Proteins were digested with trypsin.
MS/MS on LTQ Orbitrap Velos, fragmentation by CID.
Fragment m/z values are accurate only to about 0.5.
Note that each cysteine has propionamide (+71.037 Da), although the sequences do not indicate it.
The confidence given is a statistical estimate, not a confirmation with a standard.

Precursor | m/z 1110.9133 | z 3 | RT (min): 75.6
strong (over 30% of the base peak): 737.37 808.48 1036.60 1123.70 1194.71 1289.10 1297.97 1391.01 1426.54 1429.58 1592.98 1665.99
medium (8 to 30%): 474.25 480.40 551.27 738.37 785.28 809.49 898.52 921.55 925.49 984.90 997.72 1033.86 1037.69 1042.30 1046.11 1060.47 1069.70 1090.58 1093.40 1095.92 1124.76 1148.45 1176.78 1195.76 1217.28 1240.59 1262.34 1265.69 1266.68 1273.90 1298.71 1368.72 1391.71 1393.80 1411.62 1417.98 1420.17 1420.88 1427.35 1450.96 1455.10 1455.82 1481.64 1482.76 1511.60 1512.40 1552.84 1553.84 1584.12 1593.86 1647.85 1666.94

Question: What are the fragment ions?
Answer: 1297.97: b28²⁺ | 737.37: y6 | 1429.58: y29²⁺ | 1391.01: b29²⁺ | 1426.54: b30²⁺ | 1665.99: b16 or y18 | 1194.71: y11 | 1592.98: b33²⁺ | 1036.60: y9 | 1123.70: y10 | 1289.10: b28-H2O²⁺ | 808.48: y7 | 1511.60: b32²⁺ | 1265.69: y12 | 1262.34: b27²⁺ | 1481.64: b14 | 898.52: b9 | 1266.68: y12 iso1 | 1273.90: y26²⁺ | 551.27: y5 | 1148.45: b25²⁺ | 1095.92: y23²⁺ or b24-H2O²⁺ | 1455.10: b31²⁺ | 921.55: y8 | 480.40: y4 | 738.37: y6 iso1 | 1552.84: b15 | 1240.59: b12 | 1482.76: b14 iso1 | 925.49: y20²⁺ | 1217.28: y25²⁺ | 1195.76: y11 iso1 | 1046.11: y22²⁺ | 1037.69: y9 iso1 | 1124.76: y10 iso1 | 1033.86: b22²⁺ | 1393.80: y14 | 785.28: b8 | 1450.96: y15 | 809.49: y7 iso1 | 1368.72: b13 | 1553.84: b15 iso1 | 1647.85: b16-H2O or y18-H2O | 474.25: b5

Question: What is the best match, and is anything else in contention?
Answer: {"GSDLTPTLIDQVQIAIGGTGGAAASDIAWAGLYK": "secure, 99%"}

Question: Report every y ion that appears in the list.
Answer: y4, y5, y6, y7, y8, y9, y10, y11, y12, y14, y15, y20, y22, y25, y26 and y29.